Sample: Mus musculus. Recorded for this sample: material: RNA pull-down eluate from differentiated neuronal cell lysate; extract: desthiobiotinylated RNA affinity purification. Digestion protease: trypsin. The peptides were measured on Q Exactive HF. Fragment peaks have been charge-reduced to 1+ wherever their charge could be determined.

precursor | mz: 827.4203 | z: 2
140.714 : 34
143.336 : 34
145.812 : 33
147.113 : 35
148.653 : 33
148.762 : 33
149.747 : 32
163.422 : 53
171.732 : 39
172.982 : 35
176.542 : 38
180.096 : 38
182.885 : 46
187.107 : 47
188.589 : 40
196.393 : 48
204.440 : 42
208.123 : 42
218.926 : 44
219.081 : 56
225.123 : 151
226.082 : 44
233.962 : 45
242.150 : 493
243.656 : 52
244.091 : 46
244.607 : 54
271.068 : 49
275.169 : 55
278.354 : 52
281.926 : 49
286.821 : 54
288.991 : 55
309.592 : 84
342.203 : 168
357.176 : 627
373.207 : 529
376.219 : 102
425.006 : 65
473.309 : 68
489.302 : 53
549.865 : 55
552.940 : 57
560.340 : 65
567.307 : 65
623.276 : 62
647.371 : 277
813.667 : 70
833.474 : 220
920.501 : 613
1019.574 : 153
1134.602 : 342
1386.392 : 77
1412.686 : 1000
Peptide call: LQDYDVSSVSALTQK (confidence 0.99)
Modified residues: none
Theoretical neutral mass: 1652.8257 Da
Share of listed intensity explained: 71%
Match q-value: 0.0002
Protein: Meiosis regulator and mRNA stability factor 1 (Marf1, Q8BJ34)
Organism: Mus musculus
Precursor neutral mass: 1652.826 Da
Order not shown by the fragments: L1-Q2, S8-V9
Interpreted peaks: 147.113 [y_1]; 187.107 [int VS]; 225.123 [b_2-NH3]; 242.150 [b_2]; 244.091 [int QD]; 275.169 [y_2]; 357.176 [b_3]; 373.207 [int VSSV]; 376.219 [y_3]; 489.302 [y_4]; 560.340 [y_5]; 647.371 [y_6]; 833.474 [y_8]; 920.501 [y_9]; 1019.574 [y_10]; 1134.602 [y_11]; 1412.686 [y_13]